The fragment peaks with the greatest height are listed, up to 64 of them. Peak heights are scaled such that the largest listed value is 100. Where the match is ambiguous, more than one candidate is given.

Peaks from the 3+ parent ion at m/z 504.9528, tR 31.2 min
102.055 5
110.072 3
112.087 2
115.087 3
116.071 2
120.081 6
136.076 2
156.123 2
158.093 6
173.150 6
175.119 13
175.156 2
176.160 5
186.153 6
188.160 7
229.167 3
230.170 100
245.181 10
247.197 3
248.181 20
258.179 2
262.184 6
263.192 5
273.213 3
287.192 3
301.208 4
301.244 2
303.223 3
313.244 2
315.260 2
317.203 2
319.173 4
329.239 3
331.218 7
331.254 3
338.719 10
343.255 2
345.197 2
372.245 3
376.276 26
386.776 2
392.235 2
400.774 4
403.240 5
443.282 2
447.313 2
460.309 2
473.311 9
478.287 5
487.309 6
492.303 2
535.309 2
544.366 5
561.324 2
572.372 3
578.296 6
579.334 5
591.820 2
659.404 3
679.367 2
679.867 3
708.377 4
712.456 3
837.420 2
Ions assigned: Imm-E at 102.055; Imm-R-NH3 at 112.087; Imm-F at 120.081; tag ion at 230.170; y2-NH3^2+ at 258.179; a1 at 303.223; b1 at 331.218; y4^2+ at 338.719; y1 at 376.276; y5^2+ at 403.240; b2 at 478.287; b3-H2O at 561.324; y3-NH3 at 572.372; b3 at 579.334; y8^2+ at 591.820; y4-NH3 at 659.404; b4 at 708.377; b5 at 837.420
Call: (+229.16)-TFTEESGRK(+229.16), confident, 99%
Precursor error: +1.1 ppm | Backbone bonds with an ion: 6 of 8 | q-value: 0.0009 | Protein: 50S ribosomal protein L10 (EMIHUDRAFT_443529, R1EH59) | Location: 144-152 | Protein's organism: Emiliania huxleyi | Observed mass: 1511.837 Da | Residues the ladder does not order: S6-R8

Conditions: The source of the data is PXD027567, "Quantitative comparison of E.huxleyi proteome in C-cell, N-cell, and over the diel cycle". Taxon: Emiliania huxleyi. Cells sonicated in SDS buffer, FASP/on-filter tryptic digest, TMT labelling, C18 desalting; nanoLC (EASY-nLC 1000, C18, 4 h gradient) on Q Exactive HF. The proteins were cleaved with trypsin. Acquired on Q Exactive HF with HCD.